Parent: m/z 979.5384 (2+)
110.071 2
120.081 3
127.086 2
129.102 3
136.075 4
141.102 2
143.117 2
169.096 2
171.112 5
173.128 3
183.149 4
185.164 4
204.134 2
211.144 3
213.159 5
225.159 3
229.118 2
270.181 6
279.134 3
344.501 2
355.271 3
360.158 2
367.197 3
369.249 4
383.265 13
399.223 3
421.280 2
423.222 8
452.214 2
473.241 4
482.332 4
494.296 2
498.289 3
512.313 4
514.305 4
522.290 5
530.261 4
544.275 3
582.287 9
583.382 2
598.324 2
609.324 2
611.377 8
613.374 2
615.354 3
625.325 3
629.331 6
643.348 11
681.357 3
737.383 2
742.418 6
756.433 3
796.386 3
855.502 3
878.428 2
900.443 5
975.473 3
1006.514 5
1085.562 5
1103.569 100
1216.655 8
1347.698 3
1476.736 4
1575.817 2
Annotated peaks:
mz,ion
204.134,y2
367.197,y3
582.287,y5
681.357,y6
796.386,y7
1006.514,y9
1103.569,y10
1216.655,y11
1347.698,y12
1476.736,y13
1575.817,y14
171.112,b2
270.181,b3
383.265,b4
482.332,b5
611.377,b6
742.418,b7
855.502,b8
129.102,y1-H2O
1085.562,y10-H2O
143.117,a2
355.271,a4
583.382,a6
183.149,internal LP-CO
185.164,internal LV-CO
211.144,internal LP
213.159,internal LV
229.118,internal VE
360.158,internal VEM
421.280,internal LPPI
423.222,internal PPID
473.241,internal IVEM
522.290,internal PPIDV
609.324,internal PPIDVS
136.075,immonium Y
Call: GLVIVEMLPPIDVSQYGK - very strong, 99%
Molecular formula: C90H148N20O26S
Calculated mass: 1957.0594 Da
Error: +1.4 ppm
Matched intensity: 73%
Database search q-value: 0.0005
From protein: 1-acyl-sn-glycerol-3-phosphate acyltransferase (plsC, P26647)
Position in protein: 194-211
Measured neutral mass: 1957.062 Da
Peptide ends: one end was not made by the enzyme

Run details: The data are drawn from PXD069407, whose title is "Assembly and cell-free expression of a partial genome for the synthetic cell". Sample conditions: material: cell-free expression reaction (PURE system); time: 16 h at 37 °C; extract: tryptic digest. Proteolysis was carried out with trypsin. The spectra were recorded on Q Exactive.